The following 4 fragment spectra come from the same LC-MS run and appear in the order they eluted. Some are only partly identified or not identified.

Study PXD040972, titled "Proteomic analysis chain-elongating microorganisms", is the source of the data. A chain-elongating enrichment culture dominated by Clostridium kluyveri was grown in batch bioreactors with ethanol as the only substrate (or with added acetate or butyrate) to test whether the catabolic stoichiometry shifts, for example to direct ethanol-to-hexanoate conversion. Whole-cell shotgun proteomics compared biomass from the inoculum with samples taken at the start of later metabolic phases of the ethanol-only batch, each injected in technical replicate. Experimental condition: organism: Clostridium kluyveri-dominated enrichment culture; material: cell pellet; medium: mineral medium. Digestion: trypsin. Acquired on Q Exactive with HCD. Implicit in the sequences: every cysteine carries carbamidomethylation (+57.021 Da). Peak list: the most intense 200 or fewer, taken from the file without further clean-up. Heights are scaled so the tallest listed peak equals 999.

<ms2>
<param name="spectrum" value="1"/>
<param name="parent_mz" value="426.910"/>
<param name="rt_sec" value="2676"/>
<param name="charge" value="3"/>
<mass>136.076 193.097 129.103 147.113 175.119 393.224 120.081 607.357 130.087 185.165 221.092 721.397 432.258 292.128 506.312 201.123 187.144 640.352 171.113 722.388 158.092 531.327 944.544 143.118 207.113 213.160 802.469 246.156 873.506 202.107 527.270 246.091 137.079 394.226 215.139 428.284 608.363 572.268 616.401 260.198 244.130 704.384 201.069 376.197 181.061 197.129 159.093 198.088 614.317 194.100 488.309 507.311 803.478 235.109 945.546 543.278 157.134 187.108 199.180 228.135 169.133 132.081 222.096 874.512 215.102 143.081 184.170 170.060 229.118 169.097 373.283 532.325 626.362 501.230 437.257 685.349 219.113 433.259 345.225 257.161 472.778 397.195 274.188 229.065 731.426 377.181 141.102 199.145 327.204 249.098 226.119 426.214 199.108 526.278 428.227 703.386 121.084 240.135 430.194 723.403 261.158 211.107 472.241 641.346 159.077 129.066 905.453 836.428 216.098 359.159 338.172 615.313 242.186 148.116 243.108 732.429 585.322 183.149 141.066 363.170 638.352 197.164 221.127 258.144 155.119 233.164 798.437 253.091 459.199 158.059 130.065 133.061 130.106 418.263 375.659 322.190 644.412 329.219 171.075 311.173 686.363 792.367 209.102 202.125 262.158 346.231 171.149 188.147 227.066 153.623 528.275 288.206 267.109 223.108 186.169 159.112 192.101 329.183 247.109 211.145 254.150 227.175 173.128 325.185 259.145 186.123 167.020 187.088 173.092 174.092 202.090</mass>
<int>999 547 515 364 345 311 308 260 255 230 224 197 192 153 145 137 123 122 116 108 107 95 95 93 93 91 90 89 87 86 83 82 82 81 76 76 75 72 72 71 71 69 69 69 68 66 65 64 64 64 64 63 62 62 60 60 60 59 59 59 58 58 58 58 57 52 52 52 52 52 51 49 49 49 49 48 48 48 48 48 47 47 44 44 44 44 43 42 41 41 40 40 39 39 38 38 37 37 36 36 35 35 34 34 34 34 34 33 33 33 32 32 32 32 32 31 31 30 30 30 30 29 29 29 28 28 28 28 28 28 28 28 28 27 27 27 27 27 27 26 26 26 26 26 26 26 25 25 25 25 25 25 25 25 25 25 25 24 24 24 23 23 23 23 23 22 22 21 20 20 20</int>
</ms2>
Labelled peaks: 147.11 -> y1; 260.20 -> y2; 373.28 -> y3; 187.14 -> y3^2+; 488.31 -> y4; 616.40 -> y5; 731.43 -> y6; 802.47 -> y7; 873.51 -> y8; 437.26 -> y8^2+; 944.54 -> y9; 472.78 -> y9^2+; 171.11 -> b2; 129.10 -> y1-18; 130.09 -> y1-17; 242.19 -> y2-18; 393.22 -> y7-17^2+; 143.12 -> a2; 292.13 -> internal-GYA; 359.16 -> internal-DKD; 363.17 -> internal-GYAA; 377.18 -> internal-YAAA; 430.19 -> internal-ADKD; 472.24 -> internal-DKDI; 136.08 -> Y immonium; 130.11 -> y1-18 isotope; 137.08 -> Y immonium isotope; 148.12 -> y1 isotope; 732.43 -> y6 isotope; 803.48 -> y7 isotope; 874.51 -> y8 isotope; 945.55 -> y9 isotope
Assignment: IGYAAADKDIIK via the M+1 peak 99%
Elemental formula: C58H96N14O18
Backbone bonds with an ion: 10 of 11
Order taken from the database: I1-G2

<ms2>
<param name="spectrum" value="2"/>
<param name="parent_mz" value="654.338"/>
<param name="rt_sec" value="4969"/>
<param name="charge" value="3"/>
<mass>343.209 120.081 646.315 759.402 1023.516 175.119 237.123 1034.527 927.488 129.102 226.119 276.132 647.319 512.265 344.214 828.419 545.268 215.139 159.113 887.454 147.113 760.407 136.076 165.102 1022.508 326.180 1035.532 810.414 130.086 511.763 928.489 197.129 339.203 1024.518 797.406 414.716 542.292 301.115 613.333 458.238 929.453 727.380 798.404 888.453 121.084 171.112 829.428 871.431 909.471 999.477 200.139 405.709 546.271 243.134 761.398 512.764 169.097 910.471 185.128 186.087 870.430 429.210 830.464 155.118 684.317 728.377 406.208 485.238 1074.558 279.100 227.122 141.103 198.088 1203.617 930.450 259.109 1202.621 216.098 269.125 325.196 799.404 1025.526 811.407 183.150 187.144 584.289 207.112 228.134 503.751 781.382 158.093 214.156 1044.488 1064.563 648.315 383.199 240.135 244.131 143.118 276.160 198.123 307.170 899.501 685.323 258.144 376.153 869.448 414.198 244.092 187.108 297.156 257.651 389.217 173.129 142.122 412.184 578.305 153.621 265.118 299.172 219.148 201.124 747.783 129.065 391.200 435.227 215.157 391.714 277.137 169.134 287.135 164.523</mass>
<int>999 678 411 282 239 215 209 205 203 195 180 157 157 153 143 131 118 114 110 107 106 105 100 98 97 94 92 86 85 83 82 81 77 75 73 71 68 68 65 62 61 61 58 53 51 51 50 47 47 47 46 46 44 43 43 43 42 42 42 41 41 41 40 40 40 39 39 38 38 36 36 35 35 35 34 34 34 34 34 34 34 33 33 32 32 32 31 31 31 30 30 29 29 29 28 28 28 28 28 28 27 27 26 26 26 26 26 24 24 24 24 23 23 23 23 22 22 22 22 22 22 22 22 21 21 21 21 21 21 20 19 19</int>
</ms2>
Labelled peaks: 175.12 -> y1; 343.21 -> y3; 458.24 -> y4; 545.27 -> y5; 646.32 -> y6; 759.40 -> y7; 887.45 -> y8; 1034.53 -> y9; 244.13 -> b2; 429.21 -> b4; 542.29 -> b5; 613.33 -> b6; 307.17 -> b6^2+; 727.38 -> b7; 828.42 -> b8; 414.72 -> b8^2+; 927.49 -> b9; 1074.56 -> b10; 1202.62 -> b11; 158.09 -> y1-17; 326.18 -> y3-17; 869.45 -> y8-18; 870.43 -> y8-17; 435.23 -> y8-18^2+; 226.12 -> b2-18; 412.18 -> b4-17; 810.41 -> b8-18; 811.41 -> b8-17; 405.71 -> b8-18^2+; 909.47 -> b9-18; 899.50 -> a9; 141.10 -> internal-PA-28; 169.10 -> internal-PA; 173.13 -> internal-TV-28; 185.13 -> internal-IA; 186.09 -> internal-GQ; 187.14 -> internal-IT-28; 197.13 -> internal-IT-18; 198.09 -> internal-NT-18; 201.12 -> internal-TV; 215.14 -> internal-IT; 216.10 -> internal-NT; 269.13 -> internal-ANT-18; 276.13 -> internal-FQ; 287.14 -> internal-ANT; 299.17 -> internal-GQI; 301.12 -> internal-N(deam)GQ; 389.22 -> internal-FQI; 414.20 -> internal-N(deam)GQI; 120.08 -> F immonium; 121.08 -> F immonium isotope; 227.12 -> b2-18 isotope; 277.14 -> internal-FQ isotope; 344.21 -> y3 isotope; 406.21 -> b8-18^2+ isotope; 546.27 -> y5 isotope; 647.32 -> y6 isotope; 728.38 -> b7 isotope; 760.41 -> y7 isotope; 829.43 -> b8 isotope; 888.45 -> y8 isotope; 910.47 -> b9-18 isotope; 928.49 -> b9 isotope; 1035.53 -> y9 isotope; 1203.62 -> b11 isotope
Assignment: KN(deam)GQIANTVFQITSDPAR 98%
Elemental formula: C84H137N25O29
Backbone bonds with an ion: 14 of 17
Order taken from the database: K1-N2, G3-Q4, P16-A17

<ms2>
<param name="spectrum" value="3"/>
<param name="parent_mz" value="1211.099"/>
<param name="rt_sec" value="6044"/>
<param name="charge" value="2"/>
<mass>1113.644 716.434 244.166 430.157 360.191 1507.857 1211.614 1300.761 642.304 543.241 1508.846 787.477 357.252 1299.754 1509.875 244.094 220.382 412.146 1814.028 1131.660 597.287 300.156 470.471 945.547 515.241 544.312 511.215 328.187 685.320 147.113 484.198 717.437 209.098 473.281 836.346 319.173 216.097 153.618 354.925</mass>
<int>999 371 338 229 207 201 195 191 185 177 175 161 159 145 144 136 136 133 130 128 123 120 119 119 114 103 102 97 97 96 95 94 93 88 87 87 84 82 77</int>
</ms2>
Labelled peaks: 147.11 -> y1; 244.17 -> y2; 357.25 -> y3; 716.43 -> y6; 787.48 -> y7; 945.55 -> y9; 244.09 -> b3; 430.16 -> b5; 543.24 -> b6; 642.30 -> b7; 412.15 -> b5-18; 216.10 -> a3; 300.16 -> internal-ADI; 328.19 -> internal-DIV; 360.19 -> internal-PYV; 717.44 -> y6 isotope
Assignment: AGDADIVVVGGM(ox)ENMSAAPYVLPK via the M+1 peak 50%; AGDADIVVVGGMENM(ox)SAAPYVLPK via the M+1 peak 40%
The peaks do not settle the modification site.

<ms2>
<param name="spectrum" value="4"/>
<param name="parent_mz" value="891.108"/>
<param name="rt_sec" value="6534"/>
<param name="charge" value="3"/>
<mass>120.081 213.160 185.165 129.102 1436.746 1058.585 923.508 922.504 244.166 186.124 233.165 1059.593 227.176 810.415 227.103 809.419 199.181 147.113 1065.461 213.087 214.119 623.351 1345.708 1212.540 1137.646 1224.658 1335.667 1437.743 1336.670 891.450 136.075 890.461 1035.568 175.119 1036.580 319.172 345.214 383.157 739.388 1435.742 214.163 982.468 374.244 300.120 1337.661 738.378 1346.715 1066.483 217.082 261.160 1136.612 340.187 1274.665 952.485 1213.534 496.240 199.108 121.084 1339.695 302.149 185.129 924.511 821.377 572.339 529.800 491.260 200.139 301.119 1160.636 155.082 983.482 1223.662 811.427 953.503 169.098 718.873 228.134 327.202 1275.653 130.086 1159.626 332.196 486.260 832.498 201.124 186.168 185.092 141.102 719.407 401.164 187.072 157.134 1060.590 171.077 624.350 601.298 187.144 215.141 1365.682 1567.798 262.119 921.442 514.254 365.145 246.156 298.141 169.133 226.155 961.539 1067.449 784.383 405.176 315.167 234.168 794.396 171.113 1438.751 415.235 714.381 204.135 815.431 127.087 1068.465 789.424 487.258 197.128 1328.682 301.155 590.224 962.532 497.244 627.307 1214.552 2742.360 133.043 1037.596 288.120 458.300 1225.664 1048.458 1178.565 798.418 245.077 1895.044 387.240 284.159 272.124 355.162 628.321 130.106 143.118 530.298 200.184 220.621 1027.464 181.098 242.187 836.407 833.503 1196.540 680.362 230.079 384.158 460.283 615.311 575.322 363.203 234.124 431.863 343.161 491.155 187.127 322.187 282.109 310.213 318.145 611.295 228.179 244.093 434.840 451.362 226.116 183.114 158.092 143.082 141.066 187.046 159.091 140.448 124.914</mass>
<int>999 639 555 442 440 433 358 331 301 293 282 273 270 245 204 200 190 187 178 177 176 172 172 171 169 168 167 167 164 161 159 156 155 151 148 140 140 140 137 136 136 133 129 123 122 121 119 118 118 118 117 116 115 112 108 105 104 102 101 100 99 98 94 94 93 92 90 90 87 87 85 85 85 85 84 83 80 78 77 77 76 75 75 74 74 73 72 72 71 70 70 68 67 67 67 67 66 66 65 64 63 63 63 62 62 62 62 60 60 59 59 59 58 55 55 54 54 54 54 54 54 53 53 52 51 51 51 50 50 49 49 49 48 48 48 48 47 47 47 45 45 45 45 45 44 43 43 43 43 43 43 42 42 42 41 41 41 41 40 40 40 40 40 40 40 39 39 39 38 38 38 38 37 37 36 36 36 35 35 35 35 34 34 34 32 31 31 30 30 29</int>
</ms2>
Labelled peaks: 147.11 -> y1; 244.17 -> y2; 345.21 -> y3; 458.30 -> y4; 572.34 -> y5; 719.41 -> y6; 832.50 -> y7; 961.54 -> y8; 1058.59 -> y9; 529.80 -> y9^2+; 1159.63 -> y10; 1274.67 -> y11; 1345.71 -> y12; 261.16 -> b2; 575.32 -> b5; 1065.46 -> b9; 1212.54 -> b10; 129.10 -> y1-18; 130.09 -> y1-17; 226.16 -> y2-18; 327.20 -> y3-18; 1328.68 -> y12-17; 186.12 -> b3-18^2+; 233.17 -> a2; 1335.67 -> p^2+; 288.12 -> internal-ADT; 315.17 -> internal-KGE; 332.20 -> internal-FIA; 340.19 -> internal-PEL; 487.26 -> internal-PELF; 491.16 -> internal-CDTN; 601.30 -> internal-PELFN; 714.38 -> internal-PELFNI; 120.08 -> F immonium; 133.04 -> C(cam) immonium; 121.08 -> F immonium isotope; 130.11 -> y1-18 isotope; 234.17 -> a2 isotope; 530.30 -> y9^2+ isotope; 833.50 -> y7 isotope; 1059.59 -> y9 isotope; 1060.59 -> y9 2nd isotope; 1160.64 -> y10 isotope; 1213.53 -> b10 isotope; 1346.72 -> y12 isotope
Assignment: FIKGECDTNFIADTPELFNITPK via the M+1 peak 99%
Elemental formula: C121H184N28O38S
Backbone bonds with an ion: 16 of 22
Order taken from the database: F1-I2, K3-E5, C6-N9